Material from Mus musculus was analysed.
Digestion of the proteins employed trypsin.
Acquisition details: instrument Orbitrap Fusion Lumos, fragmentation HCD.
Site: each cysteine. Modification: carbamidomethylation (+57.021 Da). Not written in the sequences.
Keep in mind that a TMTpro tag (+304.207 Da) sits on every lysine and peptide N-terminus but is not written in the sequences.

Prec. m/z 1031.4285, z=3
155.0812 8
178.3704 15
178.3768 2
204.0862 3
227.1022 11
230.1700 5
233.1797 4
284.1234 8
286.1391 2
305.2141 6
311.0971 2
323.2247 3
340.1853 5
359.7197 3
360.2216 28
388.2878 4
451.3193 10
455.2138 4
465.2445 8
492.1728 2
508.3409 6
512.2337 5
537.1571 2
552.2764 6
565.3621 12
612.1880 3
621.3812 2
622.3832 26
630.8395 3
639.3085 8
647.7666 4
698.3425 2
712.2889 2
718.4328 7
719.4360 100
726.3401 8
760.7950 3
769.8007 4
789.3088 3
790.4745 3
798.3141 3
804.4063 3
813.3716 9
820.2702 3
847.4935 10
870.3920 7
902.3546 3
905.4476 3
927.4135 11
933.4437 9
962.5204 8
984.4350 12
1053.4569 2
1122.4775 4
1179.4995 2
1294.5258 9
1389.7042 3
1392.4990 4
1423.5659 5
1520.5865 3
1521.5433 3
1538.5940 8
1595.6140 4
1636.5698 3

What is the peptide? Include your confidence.
CSSSSGGGS(ph)S(ph)GDEDGPELDGAPGGGK
Conf.: 99%
Could also be: -

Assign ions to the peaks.
y1 (451.3193), y2 (508.3409), y3 (565.3621), y4 (622.3832), y5 (719.4360), y5 2+ (360.2216), y6 (790.4745), y7 (847.4935), y8 (962.5204), b1 (465.2445), b2 (552.2764), b3 (639.3085), b4 (726.3401), b5 (813.3716), b6 (870.3920), b7 (927.4135), b8 (984.4350), b9-H3PO4 (1053.4569), b12-H3PO4 (1392.4990), b13-H3PO4 (1521.5433), b14-H3PO4 (1636.5698), a4 (698.3425), int. GP (155.0812), int. PE (227.1022), int. GPE (284.1234), int. LDG (286.1391), int. PEL (340.1853), int. PELD (455.2138), int. PELDG (512.2337), intact tag (305.2141)

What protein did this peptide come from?
Protein RCC2 (Rcc2, Q8BK67), residues 40 to 65.

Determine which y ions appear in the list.
y1, y2, y3, y4, y5, y6, y7 and y8.

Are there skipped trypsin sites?
Missed sites: 0.

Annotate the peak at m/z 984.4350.
What appears at m/z 984.4350 is b8, namely the first 8 residues (CSSSSGGG), charge 1+.